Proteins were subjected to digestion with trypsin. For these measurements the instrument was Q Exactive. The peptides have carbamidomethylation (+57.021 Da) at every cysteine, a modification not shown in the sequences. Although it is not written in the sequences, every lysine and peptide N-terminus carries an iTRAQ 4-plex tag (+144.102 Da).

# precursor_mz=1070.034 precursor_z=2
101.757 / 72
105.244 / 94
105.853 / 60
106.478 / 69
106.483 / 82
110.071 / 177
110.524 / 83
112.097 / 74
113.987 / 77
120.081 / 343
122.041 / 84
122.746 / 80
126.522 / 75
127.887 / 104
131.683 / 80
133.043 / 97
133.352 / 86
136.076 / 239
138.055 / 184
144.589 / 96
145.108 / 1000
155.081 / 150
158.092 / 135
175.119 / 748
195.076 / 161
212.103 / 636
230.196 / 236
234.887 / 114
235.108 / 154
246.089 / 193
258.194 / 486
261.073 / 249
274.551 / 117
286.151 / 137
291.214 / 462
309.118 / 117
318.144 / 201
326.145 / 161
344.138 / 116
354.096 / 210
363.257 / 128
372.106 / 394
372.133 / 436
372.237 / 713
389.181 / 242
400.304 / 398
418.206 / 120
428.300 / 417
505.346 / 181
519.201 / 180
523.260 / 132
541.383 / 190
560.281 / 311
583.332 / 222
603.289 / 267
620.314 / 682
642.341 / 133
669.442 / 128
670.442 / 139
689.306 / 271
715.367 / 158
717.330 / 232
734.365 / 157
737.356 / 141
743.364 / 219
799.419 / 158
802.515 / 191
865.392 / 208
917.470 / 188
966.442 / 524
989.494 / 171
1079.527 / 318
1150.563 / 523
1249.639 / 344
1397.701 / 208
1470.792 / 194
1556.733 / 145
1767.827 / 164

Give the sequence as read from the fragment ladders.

The precursor m/z of 1070.034 at charge 2+ translates to a neutral mass of 2138.053 Da.

y-ion ladder, read starting at the C-terminus, from H2O plus a proton (19.018):
y1 175.119: +156.101 = R
y? 523.260: +348.141 = a gap of unknown composition
y? 620.314: +97.054 = P
y? 734.365: +114.051 = N
y? 865.392: +131.027 = M
y? 966.442: +101.050 = T
y? 1079.527: +113.085 = L/I
y? 1150.563: +71.036 = A
y? 1249.639: +99.076 = V
y? 1556.733: +307.094 = a gap, perhaps C(+57.02) + F
y? 1767.827: +211.094 = a gap, perhaps N + P
Step from the last y ion to MH+: 371.23 = a gap, perhaps A + R, or L/I + N, or Q + V, after taking off the terminal +144.10

For the b series, read from the N-terminus and start from a proton (1.007):
b1 258.194: +257.187 = L/I with the terminal +144.10
b2 372.237: +114.043 = N
b4 583.332: +211.095 = a gap, perhaps N + P
b5 743.364: +160.032 = C(+57.02)
b7 989.494: +246.130 = a gap, perhaps F + V

Across the two ladders, b 743.364 to the complement of y 1249.639: 147.07 = F

Result: LN[gap 211.095]CFVALTMNP[gap 348.141]R, incomplete where a mass is shown. L = Leu or Ile.

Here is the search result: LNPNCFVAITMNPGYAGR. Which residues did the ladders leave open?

211.095 Da is PN, whose residues add up to 211.096.
348.141 Da is GYAG, whose residues add up to 348.143.
Total: 2138.052 Da calculated, 2138.053 Da from the precursor.

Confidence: 99%
Annotation: y1 = 175.119; y5 = 523.260; y6 = 620.314; y7 = 734.365; y8 = 865.392; y9 = 966.442; y10 = 1079.527; y11 = 1150.563; y12 = 1249.639; y14 = 1556.733; y16 = 1767.827; b1 = 258.194; b2 = 372.237; b4 = 583.332; b5 = 743.364; b7 = 989.494; y1-NH3 = 158.092; y3-NH3 = 286.151; y6-NH3 = 603.289; y7-NH3 = 717.330; a1 = 230.196; a5 = 715.367; internal PG = 155.081; internal NP = 212.103; internal YA = 235.108; internal MN = 246.089; internal PGY = 318.144; internal NPN = 326.145; internal PNC = 372.133; internal PGYA = 389.181; internal PNCF = 519.201; internal PNCFVA = 689.306; imm. F = 120.081; imm. C(cam) = 133.043; imm. Y = 136.076; intact tag = 145.108